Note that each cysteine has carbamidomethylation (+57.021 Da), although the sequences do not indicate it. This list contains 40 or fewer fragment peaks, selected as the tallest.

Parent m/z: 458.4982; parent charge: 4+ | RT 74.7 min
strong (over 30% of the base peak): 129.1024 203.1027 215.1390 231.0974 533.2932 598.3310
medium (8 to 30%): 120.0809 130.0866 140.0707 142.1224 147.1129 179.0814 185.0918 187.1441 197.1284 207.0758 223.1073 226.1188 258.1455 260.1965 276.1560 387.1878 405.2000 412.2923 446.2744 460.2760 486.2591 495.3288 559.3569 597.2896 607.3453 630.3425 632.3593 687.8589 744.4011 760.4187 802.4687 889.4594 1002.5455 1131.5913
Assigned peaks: 147.1129 is y1, 276.1560 is y2, 405.2000 is y3, 203.1027 is y3++, 533.2932 is y4, 760.4187 is y6, 889.4594 is y7, 1002.5455 is y8, 1131.5913 is y9, 630.3425 is y10++, 687.8589 is y11++, 744.4011 is y12++, 215.1390 is b2, 129.1024 is y1-H2O, 130.0866 is y1-NH3, 258.1455 is y2-H2O, 387.1878 is y3-H2O, 197.1284 is b2-H2O, 187.1441 is a2, 231.0974 is internal TE, 486.2591 is internal EIDK
Top hit: ITEIDKELENLKEEK
Match probability: 0.99
Modified residues: none
Theoretical neutral mass: 1829.9622 Da
Mass error: +0.8 ppm
Intensity explained: 61%
Bond coverage: 12 of 14
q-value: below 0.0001
Source protein: Chaperone protein ClpB (clpA, A0AAI8MLV8)
Protein positions: 440-454
Observed mass: 1829.964 Da
Order taken from the database: I1-T2, N10-L11

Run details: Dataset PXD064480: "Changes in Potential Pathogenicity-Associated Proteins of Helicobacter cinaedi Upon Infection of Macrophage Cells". Source organism: Helicobacter cinaedi CCUG 18818 = ATCC BAA-847. The sample: strain: ATCC BAA-847. The enzyme used for digestion was trypsin. Instrument for these spectra: Q Exactive HF.